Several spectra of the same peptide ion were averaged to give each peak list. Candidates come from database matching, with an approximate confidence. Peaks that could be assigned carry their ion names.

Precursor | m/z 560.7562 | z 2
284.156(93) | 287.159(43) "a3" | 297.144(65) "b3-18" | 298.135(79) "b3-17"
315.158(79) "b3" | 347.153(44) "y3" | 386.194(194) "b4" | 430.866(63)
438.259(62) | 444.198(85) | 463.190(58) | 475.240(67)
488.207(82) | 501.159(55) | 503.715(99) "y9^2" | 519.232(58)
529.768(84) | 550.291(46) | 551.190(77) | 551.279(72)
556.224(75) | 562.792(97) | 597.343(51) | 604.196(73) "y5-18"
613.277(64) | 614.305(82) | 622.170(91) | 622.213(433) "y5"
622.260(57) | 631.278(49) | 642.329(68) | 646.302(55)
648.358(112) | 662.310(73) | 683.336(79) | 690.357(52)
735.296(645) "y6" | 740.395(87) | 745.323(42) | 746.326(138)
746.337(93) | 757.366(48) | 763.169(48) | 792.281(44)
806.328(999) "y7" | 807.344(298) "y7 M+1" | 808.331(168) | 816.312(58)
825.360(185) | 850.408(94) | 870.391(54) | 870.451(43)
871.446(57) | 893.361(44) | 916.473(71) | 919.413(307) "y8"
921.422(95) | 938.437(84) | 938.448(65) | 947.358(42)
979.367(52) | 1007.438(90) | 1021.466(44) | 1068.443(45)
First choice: NSLAIC(cam)DDGR
Assignment confidence: firm, 99%
Other candidates: n/a
Modified residues: carbamidomethylation on C6; Monoisotopic mass: 1119.4979 Da; Share of listed intensity explained: 48%; Order taken from the database: C6-D7, D8-R10

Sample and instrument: Species: Zea mays. The experiment used CID for fragmentation.